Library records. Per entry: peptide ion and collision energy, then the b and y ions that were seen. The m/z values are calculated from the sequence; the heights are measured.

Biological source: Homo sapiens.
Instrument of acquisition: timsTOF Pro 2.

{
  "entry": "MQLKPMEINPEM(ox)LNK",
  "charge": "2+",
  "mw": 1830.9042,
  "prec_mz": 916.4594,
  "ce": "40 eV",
  "mzs": [260.1064, 261.1557, 373.1904, 374.2398, 501.2854, 521.2752, 747.3705, 858.4212, 861.4135, 971.5052, 974.4976, 1085.5482, 1103.5402, 1234.5806, 1331.6334, 1458.6790, 1459.7284, 1572.8124],
  "intensities": [52, 69, 100, 96, 57, 51, 41, 86, 46, 9, 29, 47, 36, 40, 67, 23, 42, 19],
  "label": ["b2", "y2", "b3", "y3", "b4", "y4", "y6", "b7", "y7", "b8", "y8", "b9", "y9", "y10", "y11", "b12", "y12", "y13"]
}

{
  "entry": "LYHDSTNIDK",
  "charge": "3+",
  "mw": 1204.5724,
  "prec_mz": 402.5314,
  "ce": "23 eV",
  "mzs": [262.1397, 375.2238, 465.2198, 489.2667, 529.2405, 530.2407, 546.7515, 590.3144, 677.3464, 792.3734, 831.3632],
  "intensities": [27, 52, 100, 40, 73, 9, 56, 39, 62, 31, 33],
  "label": ["y2", "y3", "y8²⁺", "y4", "b4", "b9²⁺", "y9²⁺", "y5", "y6", "y7", "b7"]
}

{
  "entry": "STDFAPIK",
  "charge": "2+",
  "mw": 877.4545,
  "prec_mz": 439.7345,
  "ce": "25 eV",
  "mzs": [304.1139, 357.2496, 428.2867, 451.1823, 522.2195, 575.3552, 619.2722, 690.3821, 791.4298],
  "intensities": [24, 35, 27, 17, 18, 42, 8, 100, 36],
  "label": ["b3", "y3", "y4", "b4", "b5", "y5", "b6", "y6", "y7"]
}

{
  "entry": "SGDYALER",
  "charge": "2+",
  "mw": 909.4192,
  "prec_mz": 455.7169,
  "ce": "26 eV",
  "mzs": [260.0877, 304.1616, 417.2456, 423.1510, 488.2827, 607.2722, 651.3461, 766.3730, 823.3945],
  "intensities": [59, 45, 100, 11, 91, 22, 60, 62, 50],
  "label": ["b3", "y2", "y3", "b4", "y4", "b6", "y5", "y6", "y7"]
}